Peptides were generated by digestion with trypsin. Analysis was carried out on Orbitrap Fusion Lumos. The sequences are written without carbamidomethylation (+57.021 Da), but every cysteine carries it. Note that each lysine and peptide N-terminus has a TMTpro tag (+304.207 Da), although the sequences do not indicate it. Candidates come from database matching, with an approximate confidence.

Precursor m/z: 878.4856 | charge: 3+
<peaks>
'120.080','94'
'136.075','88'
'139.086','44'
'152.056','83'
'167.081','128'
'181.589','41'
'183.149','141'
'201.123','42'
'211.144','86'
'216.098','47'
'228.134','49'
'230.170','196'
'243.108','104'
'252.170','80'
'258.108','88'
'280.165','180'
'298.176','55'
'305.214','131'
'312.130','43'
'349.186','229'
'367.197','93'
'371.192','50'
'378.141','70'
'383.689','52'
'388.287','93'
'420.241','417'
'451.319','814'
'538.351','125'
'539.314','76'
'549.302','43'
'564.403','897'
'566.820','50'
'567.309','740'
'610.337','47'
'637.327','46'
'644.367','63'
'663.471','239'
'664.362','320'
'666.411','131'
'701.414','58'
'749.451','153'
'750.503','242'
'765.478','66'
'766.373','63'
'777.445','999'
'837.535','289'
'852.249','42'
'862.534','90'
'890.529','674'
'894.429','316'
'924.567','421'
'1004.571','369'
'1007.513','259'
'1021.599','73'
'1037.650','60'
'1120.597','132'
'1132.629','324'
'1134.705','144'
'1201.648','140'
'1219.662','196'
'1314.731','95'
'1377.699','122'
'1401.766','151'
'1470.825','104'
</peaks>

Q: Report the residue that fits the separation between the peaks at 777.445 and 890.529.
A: The distance between the peaks is 113.084, which fits the residue mass of leucine or isoleucine (L/I), 113.084.

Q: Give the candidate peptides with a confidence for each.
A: DFPLLNQSIS(+79.97)PLSSSVLK
Posterior probability: 99%

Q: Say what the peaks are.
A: immonium F (120.080) | internal PL-CO (183.149) | internal SI (201.123) | internal PL (211.144) | internal QS (216.098) | internal LN (228.134) | internal NQ (243.108) | internal PLS-H2O (280.165) | internal PLS (298.176) | whole tag (305.214) | internal IS(+79.97)P (378.141) | b1 (420.241) | y1 (451.319) | a2 (539.314) | b2-H2O (549.302) | y2 (564.403) | b2 (567.309) | y3 (663.471) | b3 (664.362) | a4 (749.451) | y4 (750.503) | b4 (777.445) | y5 (837.535) | a5 (862.534) | b5 (890.529) | y6 (924.567) | b6 (1004.571) | y7 (1037.650) | b7 (1132.629) | y8 (1134.705) | b8-H2O (1201.648) | b8 (1219.662) | b9-H2O (1314.731) | b10-H3PO4 (1401.766)

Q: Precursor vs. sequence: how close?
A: The error is -0.9 ppm, given a calculated m/z of 878.4864.

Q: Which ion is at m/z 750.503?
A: The signal at m/z 750.503 is annotated y4: the last 4 residues (SVLK), charge 1+.